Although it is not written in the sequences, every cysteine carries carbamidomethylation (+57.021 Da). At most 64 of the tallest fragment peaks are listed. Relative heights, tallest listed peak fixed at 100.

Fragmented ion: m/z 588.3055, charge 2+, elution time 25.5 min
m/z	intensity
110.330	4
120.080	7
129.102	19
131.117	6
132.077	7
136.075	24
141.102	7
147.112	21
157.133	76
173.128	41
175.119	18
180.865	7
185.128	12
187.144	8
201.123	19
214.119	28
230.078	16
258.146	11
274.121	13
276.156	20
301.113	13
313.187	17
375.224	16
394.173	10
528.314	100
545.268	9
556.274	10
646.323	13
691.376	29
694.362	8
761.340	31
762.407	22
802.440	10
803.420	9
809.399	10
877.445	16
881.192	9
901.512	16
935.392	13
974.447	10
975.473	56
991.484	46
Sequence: AINDAYPGGGIK (confidence 0.99)
PTMs: none
Bond coverage: 6 of 11
Observed mass: 1174.596 Da
Order not shown by the fragments: A1-I2, P7-I11
Peaks accounted for: 129.10 -> y1-H2O | 136.08 -> immonium Y | 147.11 -> y1 | 157.13 -> a2 | 185.13 -> b2 | 230.08 -> internal ND | 301.11 -> internal NDA | 528.31 -> y6 | 691.38 -> y7 | 762.41 -> y8 | 877.45 -> y9 | 974.45 -> y10-NH3 | 991.48 -> y10

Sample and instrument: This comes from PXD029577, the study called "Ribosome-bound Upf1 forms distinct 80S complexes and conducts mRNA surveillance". organism=Saccharomyces cerevisiae. Experimental condition: method: Orbitrap Fusion Lumos, C-terminal FLAG tag dataset. Peptides were generated by digestion with trypsin.